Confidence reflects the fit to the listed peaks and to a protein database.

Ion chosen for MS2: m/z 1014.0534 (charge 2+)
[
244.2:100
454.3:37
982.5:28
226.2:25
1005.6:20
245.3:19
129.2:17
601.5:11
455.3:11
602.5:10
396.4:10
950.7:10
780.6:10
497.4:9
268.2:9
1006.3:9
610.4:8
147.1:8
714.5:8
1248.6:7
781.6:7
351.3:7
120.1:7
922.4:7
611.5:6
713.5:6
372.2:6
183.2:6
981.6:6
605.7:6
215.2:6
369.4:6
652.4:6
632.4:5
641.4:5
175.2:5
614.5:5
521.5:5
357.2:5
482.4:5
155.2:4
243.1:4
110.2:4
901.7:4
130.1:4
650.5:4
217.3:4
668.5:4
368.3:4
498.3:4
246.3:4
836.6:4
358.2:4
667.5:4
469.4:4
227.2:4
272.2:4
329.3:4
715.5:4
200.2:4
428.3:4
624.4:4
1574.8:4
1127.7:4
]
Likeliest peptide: KPGLTLGIGC[Carbamidomethyl]ETAQFPLPK
P(correct): 99%
Modified residues: carbamidomethylation on C10
Molecular formula: C92H151N23O26S
Precursor error: +0.1 ppm
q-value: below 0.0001
Observed mass: 2026.092 Da
Ions assigned: {"120.1": "imm(F)", "129.2": "y1-H2O", "147.1": "y1", "226.2": "b2", "244.2": "y2", "357.2": "y3", "368.3": "a4", "396.4": "b4", "454.3": "y4", "455.3": "y4 13C", "469.4": "a5", "497.4": "b5", "498.3": "b5 13C", "601.5": "y5", "610.4": "b6", "624.4": "y11(2+)", "650.5": "b7-NH3", "667.5": "b7", "780.6": "b8"}

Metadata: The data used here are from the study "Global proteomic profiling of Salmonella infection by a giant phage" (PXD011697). Conditions of this sample: organism: Salmonella enterica serovar Typhimurium; material: cells; medium: M9CA medium with glucose. Cleavage enzyme: trypsin. Data acquired on Orbitrap Fusion Lumos. Expect fragment mass errors of up to 0.5 m/z.